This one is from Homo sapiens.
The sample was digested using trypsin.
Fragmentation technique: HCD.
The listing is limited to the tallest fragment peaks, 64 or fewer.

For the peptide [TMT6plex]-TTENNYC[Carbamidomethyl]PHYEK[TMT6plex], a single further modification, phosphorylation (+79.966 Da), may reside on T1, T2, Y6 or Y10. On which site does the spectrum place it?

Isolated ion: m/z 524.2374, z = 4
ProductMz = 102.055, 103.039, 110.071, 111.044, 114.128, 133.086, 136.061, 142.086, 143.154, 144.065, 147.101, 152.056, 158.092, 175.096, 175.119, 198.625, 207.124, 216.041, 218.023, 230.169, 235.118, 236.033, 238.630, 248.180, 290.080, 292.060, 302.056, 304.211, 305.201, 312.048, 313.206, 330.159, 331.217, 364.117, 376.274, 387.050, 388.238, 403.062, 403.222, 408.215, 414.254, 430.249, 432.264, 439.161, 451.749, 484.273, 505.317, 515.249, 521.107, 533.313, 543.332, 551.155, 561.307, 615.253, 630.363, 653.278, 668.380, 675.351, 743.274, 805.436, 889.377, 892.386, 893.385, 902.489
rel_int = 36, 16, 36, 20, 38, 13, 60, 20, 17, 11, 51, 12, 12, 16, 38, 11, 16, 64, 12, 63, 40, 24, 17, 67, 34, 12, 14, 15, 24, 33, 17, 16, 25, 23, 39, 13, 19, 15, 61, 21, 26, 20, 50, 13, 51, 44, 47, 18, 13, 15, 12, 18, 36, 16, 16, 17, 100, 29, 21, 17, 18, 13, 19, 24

The site is Y6: [TMT6plex]-TTENNY[Phospho]C[Carbamidomethyl]PHYEK[TMT6plex]. Supporting ion data: b2+ at 432.264, b3+ at 561.307 and b4+ at 675.351. Fit: Y6, not T2. Compatible with y4++ at 403.222, y5++ at 451.749 and y3+ at 668.380: Y6. Not compatible: Y10. Take b2+ at 432.264, b3+ at 561.307 and b4+ at 675.351: this evidence fits Y6 and not T1.

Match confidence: 99%
Peak identities:
376.274,y1+
505.317,y2+
668.380,y3+
805.436,y4+
403.222,y4++
902.489,y5+
451.749,y5++
653.278,y7++
331.217,b1+
432.264,b2+
561.307,b3+
675.351,b4+
414.254,b2-H2O+
533.313,a3+
102.055,immonium E
110.071,immonium H
216.041,immonium Y(ph)
230.169,intact tag